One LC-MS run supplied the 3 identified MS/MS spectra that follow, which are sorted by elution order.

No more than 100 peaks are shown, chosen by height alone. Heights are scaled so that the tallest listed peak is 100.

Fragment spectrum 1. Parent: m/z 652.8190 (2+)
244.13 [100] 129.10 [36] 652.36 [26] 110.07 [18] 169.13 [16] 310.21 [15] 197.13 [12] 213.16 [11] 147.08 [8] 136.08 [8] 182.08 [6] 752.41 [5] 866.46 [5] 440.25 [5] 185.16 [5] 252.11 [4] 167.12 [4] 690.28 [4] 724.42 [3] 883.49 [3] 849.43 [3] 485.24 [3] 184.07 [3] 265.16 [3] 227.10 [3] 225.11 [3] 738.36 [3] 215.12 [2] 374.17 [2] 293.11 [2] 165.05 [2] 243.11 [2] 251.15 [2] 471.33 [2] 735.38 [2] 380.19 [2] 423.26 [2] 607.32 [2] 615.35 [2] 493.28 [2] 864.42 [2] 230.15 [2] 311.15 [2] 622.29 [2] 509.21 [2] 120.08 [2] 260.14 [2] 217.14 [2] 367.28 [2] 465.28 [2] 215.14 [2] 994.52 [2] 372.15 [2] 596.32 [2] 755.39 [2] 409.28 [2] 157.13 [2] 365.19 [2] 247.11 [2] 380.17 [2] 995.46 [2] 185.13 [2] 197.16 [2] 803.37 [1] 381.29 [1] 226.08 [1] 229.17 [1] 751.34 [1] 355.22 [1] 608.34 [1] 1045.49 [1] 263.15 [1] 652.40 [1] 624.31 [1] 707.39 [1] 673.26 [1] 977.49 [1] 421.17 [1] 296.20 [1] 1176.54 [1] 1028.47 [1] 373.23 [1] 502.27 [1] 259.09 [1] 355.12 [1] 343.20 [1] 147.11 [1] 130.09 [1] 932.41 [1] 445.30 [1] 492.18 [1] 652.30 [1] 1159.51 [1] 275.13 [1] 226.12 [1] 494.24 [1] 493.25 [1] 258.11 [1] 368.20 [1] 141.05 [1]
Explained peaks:
182.08,y1
690.28,y5
803.37,y6
932.41,y7
1045.49,y8
1176.54,y9
260.14,b2
373.23,b3
502.27,b4
615.35,b5
752.41,b6
866.46,b7
994.52,b8
293.11,y2-H2O
421.17,y3-H2O
673.26,y5-NH3
1028.47,y8-NH3
1159.51,y9-NH3
355.22,b3-H2O
485.24,b4-NH3
735.38,b6-NH3
368.20,b6-NH3²⁺
849.43,b7-NH3
977.49,b8-NH3
724.42,a6
110.07,immonium H
136.08,immonium Y
Rank 1: KMIELHNQEY
Confidence: 0.99
Intensity explained: 19%
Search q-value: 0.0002
From protein: Procathepsin L (CTSL, P07711)
Precursor neutral mass: 1303.623 Da
Stretches of unproven order: none

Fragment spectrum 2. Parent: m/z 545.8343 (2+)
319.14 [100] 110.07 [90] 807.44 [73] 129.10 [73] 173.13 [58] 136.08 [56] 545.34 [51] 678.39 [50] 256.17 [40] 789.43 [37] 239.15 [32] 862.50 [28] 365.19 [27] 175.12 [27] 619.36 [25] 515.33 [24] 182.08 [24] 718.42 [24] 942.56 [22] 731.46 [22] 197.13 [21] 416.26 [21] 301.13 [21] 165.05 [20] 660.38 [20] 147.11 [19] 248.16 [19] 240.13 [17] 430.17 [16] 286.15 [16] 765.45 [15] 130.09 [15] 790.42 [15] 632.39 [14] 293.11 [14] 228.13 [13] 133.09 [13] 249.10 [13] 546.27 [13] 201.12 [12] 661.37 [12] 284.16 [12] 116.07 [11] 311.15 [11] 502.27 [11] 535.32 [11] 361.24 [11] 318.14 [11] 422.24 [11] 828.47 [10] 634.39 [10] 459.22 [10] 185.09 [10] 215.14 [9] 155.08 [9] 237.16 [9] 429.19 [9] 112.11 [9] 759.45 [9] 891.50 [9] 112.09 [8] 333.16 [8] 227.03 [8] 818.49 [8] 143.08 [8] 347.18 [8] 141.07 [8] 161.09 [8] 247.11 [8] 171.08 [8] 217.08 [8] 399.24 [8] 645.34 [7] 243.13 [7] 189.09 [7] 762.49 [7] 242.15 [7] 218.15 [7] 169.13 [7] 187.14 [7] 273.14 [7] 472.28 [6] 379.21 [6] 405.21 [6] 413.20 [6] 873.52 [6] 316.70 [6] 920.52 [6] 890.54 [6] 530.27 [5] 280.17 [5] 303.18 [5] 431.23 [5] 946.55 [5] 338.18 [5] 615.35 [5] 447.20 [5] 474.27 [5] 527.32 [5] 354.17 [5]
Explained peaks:
147.11,y1
218.15,y2
422.24,y4
535.32,y5
634.39,y6
762.49,y7
890.54,y8
201.12,b2
873.52,b8
129.10,y1-H2O
130.09,y1-NH3
405.21,y4-NH3
173.13,a2
Rank 1: SIQKVIGFAK
Confidence: 0.90
Intensity explained: 14%
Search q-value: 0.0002
From protein: Vitamin D3 receptor (VDR, P11473)
Precursor neutral mass: 1089.654 Da
Stretches of unproven order: S1-I2, G7-F8

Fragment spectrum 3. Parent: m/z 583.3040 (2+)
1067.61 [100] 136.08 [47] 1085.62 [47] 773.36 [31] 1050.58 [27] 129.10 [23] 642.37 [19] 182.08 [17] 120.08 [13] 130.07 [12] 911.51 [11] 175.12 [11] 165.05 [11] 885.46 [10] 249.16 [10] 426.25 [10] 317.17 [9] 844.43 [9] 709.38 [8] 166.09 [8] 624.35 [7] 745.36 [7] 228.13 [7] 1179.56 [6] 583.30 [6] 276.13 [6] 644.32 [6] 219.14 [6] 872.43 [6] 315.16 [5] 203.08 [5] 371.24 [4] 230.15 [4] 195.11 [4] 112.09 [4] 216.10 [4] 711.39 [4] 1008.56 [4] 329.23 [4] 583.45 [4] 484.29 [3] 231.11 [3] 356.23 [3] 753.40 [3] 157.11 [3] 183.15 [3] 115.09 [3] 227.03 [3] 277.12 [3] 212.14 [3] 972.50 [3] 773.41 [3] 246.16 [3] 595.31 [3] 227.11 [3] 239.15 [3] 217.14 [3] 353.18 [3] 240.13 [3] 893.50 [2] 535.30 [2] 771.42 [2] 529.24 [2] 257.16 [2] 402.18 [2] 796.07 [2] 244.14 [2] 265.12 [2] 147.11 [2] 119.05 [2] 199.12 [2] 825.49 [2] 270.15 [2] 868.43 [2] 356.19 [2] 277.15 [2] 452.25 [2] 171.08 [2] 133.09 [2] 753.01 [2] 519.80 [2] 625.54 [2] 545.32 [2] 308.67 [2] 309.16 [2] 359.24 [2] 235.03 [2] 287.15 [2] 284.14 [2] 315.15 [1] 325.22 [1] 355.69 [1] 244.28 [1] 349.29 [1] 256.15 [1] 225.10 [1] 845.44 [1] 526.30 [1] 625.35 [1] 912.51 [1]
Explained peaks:
182.08,y1
257.16,b2
356.23,b3
484.29,b4
771.42,b6
885.46,b7
239.15,b2-H2O
240.13,b2-NH3
753.40,b6-H2O
868.43,b7-NH3
136.08,immonium Y
Rank 1: KQVQWTNVY
Confidence: 0.90
Intensity explained: 15%
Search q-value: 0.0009
Precursor neutral mass: 1164.593 Da
Stretches of unproven order: K1-Q2, W5-T6

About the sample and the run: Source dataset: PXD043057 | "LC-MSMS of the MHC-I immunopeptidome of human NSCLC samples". The material is from Homo sapiens. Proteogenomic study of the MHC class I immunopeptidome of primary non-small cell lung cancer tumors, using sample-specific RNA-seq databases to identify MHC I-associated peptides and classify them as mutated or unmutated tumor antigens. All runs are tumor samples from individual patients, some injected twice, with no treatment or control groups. Sample details: material: lung tumor tissue; clinical group: non-small cell lung carcinoma; extract: MHC class I immunoprecipitation (W6/32), eluted peptides. No protease was added before measurement. Acquisition was done on orbitrap.